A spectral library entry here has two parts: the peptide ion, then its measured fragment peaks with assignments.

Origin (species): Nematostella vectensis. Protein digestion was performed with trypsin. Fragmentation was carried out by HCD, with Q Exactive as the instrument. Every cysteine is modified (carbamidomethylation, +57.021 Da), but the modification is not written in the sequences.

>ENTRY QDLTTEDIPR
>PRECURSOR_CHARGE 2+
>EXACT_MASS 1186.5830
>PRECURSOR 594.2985
m/e,rel_int,Ion
83.061,4,
84.045,25,imm E-H2O
84.081,9,
86.092,4,
86.097,85,imm L/I
101.071,40,a_1
102.055,5,imm E
104.053,3,
110.071,4,
129.103,8,
130.086,3,
136.076,43,
147.113,6,
171.113,5,
175.106,3,int(TT-CO)
175.119,23,y_1
181.060,13,
185.093,11,int(TT-H2O)
187.144,11,int(LT-CO)
198.087,19,
199.072,3,
203.103,4,int(TT)
207.113,39,
215.139,14,int(LT)
216.097,14,a_2
226.082,48,b_2-H2O
227.066,16,b_2-NH3
235.108,15,
244.093,42,b_2
255.145,15,y_2-NH3
272.172,69,y_2
294.145,5,
312.155,6,
339.166,19,b_3-H2O
340.150,12,b_3-NH3
346.124,4,int(TED)
357.178,22,b_3
365.691,3,y_6^2+
385.202,4,
385.256,62,y_3
395.194,3,
398.202,14,
423.185,13,
440.210,6,b_4-H2O
441.199,22,b_4-NH3
500.281,37,y_4
506.225,5,
523.246,3,
524.234,11,
567.776,6,
576.286,10,
576.786,12,
585.293,100,precursor-H2O^2+
611.304,4,
629.326,39,y_5
717.328,4,
730.372,79,y_6
785.325,5,b_7-H2O
795.396,4,
813.364,4,
831.418,70,y_7
840.299,3,
944.505,38,y_8
1059.531,6,y_9
Confidence in the match: confident